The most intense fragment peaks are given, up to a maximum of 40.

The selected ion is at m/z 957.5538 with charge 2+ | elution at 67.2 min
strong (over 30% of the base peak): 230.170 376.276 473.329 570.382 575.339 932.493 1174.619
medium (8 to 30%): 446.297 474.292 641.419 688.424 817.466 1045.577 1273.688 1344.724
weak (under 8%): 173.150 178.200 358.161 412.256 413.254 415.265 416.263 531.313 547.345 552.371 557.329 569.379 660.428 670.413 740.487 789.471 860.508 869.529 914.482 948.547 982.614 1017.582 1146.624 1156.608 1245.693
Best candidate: [TMT6plex]-PFTIEDIEVAPPK[TMT6plex]
How sure: 99%
Mods: a TMT 6/10/11-plex tag on the N-terminus and a TMT 6/10/11-plex tag on K13
Molecular formula: C84[13C]8H146N16[15N]2O25
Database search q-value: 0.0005
From protein: Alcohol dehydrogenase 1 (Adh1, P00329)
Protein positions: 21-33
Observed mass: 1913.093 Da
Residues whose order the peaks leave open: P1-F2
Annotated peaks: whole tag = 230.170; int(IED) = 358.161; y1 = 376.276; a2 = 446.297; y2 = 473.329; b2 = 474.292; a3 = 547.345; y3-H2O = 552.371; b3-H2O = 557.329; y3 = 570.382; b3 = 575.339; y4 = 641.419; a4 = 660.428; b4-H2O = 670.413; b4 = 688.424; y5 = 740.487; a5 = 789.471; b5 = 817.466; y6 = 869.529; b6-H2O = 914.482; b6 = 932.493; p-H2O++ = 948.547; y7 = 982.614; a7 = 1017.582; b7 = 1045.577; a8 = 1146.624; b8-H2O = 1156.608; b8 = 1174.619; a9 = 1245.693; b9 = 1273.688; b10 = 1344.724

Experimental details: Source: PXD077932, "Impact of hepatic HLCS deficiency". Sample origin: Mus musculus. Recorded for this sample: run type: fraction series; material: liver; genotype: Hlcs floxed; time: 24 h fasted; tmt mix: eGFP-injected control and iCre-injected Hlcs liver knockout; fraction: 6. The digesting enzyme was trypsin. Acquisition: HCD on Orbitrap Fusion Lumos.